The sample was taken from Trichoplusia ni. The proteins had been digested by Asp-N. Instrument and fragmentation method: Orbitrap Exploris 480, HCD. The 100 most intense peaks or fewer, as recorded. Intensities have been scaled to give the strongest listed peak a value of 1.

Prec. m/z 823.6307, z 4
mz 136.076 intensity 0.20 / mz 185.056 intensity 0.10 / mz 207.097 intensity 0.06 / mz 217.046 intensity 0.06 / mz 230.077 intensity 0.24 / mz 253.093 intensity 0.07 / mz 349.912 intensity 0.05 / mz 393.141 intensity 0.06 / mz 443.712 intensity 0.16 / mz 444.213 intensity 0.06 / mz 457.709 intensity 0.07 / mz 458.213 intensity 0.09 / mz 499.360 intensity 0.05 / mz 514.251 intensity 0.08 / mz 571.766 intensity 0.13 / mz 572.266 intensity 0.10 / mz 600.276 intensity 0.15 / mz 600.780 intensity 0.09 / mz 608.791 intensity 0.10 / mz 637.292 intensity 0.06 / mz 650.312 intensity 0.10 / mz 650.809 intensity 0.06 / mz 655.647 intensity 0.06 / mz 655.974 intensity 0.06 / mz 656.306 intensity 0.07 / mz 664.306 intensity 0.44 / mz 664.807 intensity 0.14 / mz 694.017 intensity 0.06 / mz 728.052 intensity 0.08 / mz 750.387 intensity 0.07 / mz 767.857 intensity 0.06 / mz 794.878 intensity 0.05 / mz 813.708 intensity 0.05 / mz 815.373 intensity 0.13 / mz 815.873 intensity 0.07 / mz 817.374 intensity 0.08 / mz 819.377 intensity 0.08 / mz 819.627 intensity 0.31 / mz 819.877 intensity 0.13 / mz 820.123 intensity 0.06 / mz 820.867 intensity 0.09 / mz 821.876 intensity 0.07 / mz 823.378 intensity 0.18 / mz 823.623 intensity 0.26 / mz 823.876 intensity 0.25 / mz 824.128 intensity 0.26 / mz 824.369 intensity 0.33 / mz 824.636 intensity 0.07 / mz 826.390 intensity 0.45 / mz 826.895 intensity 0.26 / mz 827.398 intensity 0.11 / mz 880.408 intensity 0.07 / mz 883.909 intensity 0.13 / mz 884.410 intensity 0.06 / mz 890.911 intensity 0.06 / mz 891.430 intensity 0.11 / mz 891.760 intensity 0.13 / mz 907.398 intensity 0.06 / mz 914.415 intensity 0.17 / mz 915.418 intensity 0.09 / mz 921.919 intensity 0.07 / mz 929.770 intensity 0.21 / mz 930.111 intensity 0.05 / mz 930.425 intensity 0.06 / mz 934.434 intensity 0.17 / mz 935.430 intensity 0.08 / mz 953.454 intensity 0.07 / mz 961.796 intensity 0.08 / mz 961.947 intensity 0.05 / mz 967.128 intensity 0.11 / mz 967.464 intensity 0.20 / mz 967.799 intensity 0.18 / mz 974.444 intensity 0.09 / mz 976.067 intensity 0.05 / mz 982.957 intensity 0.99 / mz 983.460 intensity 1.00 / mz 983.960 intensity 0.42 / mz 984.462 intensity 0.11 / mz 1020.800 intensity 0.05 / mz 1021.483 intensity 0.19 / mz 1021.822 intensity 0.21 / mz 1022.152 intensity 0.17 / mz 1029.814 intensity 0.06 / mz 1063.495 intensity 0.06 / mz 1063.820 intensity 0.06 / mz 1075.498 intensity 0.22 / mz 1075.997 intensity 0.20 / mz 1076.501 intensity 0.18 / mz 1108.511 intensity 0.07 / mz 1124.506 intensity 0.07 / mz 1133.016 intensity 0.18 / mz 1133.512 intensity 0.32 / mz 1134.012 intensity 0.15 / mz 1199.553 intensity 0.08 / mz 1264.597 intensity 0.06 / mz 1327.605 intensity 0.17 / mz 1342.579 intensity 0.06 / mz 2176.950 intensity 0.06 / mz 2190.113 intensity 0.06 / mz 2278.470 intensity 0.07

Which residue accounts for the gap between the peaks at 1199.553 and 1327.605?
Difference 128.052, in line with glutamine (Q) (residue mass 128.059).

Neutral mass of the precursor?
3290.494 Da; that is (m/z − 1.00728) times 4.

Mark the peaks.
immonium Y 136.076 | y2 207.097 | b2 230.077 | b3 393.141 | b7^2 457.709 | b8^2 514.251 | b9^2 571.766 | b9^2 13C 572.266 | b10^2 600.276 | b10^2 13C 600.780 | y18^3 655.647 | b11^2 664.306 | b11^2 13C 664.807 | y28^4 794.878 | b21^3 815.373 | precursor-NH3^4 819.377 | b14^2 820.867 | y15^2 826.390 | y15^2 13C 826.895 | y15^2 13C2 827.398 | y16^2 883.909 | y16^2 13C 884.410 | b7 914.415 | b7 13C 915.418 | y17^2 934.434 | y26^3 967.128 | y26^3 13C 967.464 | y26^3 13C2 967.799 | y18-NH3^2 974.444 | y18^2 982.957 | y18^2 13C 983.460 | y18^2 13C2 983.960 | y18^2 13C3 984.462 | y27^3 1021.483 | y27^3 13C 1021.822 | y27^3 13C2 1022.152 | y20^2 1075.498 | y20^2 13C 1075.997 | y20^2 13C2 1076.501 | b9-H2O 1124.506 | y21^2 1133.016 | y21^2 13C 1133.512 | y21^2 13C2 1134.012 | b10 1199.553 | y11 1264.597 | b11 1327.605

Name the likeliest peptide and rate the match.
DNYLDRHIDGQPTDSGSRPYRQAEGQQTS
Match confidence: 99%